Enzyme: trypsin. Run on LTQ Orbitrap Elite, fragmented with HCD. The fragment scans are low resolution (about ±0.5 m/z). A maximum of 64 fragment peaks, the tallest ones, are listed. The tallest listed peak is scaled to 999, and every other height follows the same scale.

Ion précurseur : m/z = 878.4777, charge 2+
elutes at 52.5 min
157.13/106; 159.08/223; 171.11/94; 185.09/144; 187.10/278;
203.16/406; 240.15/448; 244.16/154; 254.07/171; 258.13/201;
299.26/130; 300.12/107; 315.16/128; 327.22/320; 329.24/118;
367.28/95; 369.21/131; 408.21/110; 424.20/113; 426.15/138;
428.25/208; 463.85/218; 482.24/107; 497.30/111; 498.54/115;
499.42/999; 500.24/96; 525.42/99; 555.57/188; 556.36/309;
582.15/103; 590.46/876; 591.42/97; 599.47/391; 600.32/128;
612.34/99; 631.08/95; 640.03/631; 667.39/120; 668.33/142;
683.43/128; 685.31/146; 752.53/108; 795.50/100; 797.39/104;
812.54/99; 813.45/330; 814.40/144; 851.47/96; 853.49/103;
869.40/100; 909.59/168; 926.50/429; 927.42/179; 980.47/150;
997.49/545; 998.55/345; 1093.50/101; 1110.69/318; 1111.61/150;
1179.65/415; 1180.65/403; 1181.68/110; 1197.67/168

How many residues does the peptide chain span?
It has 18 residues.

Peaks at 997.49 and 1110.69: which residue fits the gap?
For a gap of 113.20, the match is leucine or isoleucine (L/I), with residue mass 113.08.

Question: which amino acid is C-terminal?
Leucine or isoleucine (L/I)

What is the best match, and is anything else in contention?
1. LANEAGEQIALSVASVAL, probability 99%

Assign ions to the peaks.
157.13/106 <a2>; 159.08/223 <?>; 171.11/94 <?>; 185.09/144 <b2>; 187.10/278 <?>;
203.16/406 <y2>; 240.15/448 <?>; 244.16/154 <?>; 254.07/171 <?>; 258.13/201 <?>;
299.26/130 <b3>; 300.12/107 <?>; 315.16/128 <?>; 327.22/320 <?>; 329.24/118 <?>;
367.28/95 <?>; 369.21/131 <?>; 408.21/110 <?>; 424.20/113 <?>; 426.15/138 <?>;
428.25/208 <b4>; 463.85/218 <?>; 482.24/107 <b5-NH3>; 497.30/111 <?>; 498.54/115 <?>;
499.42/999 <b5>; 500.24/96 <b5 isotope>; 525.42/99 <?>; 555.57/188 <?>; 556.36/309 <b6>;
582.15/103 <?>; 590.46/876 <?>; 591.42/97 <?>; 599.47/391 <?>; 600.32/128 <?>;
612.34/99 <?>; 631.08/95 <?>; 640.03/631 <?>; 667.39/120 <b7-H2O>; 668.33/142 <b7-NH3>;
683.43/128 <?>; 685.31/146 <b7>; 752.53/108 <?>; 795.50/100 <b8-H2O>; 797.39/104 <?>;
812.54/99 <y9-H2O>; 813.45/330 <b8>; 814.40/144 <b8 isotope>; 851.47/96 <?>; 853.49/103 <?>;
869.40/100 <parent-H2O^2+>; 909.59/168 <?>; 926.50/429 <b9>; 927.42/179 <b9 isotope>; 980.47/150 <b10-NH3>;
997.49/545 <b10>; 998.55/345 <b10 isotope>; 1093.50/101 <?>; 1110.69/318 <b11>; 1111.61/150 <b11 isotope>;
1179.65/415 <b12-H2O>; 1180.65/403 <?>; 1181.68/110 <?>; 1197.67/168 <b12>

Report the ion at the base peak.
The peak at m/z 499.42 is b5: the first 5 residues (LANEA), charge 1+.

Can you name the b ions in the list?
b2, b3, b4, b5, b6, b7, b8, b9, b10, b11 and b12.

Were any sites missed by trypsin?
The peptide contains none.

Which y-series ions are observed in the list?
y2.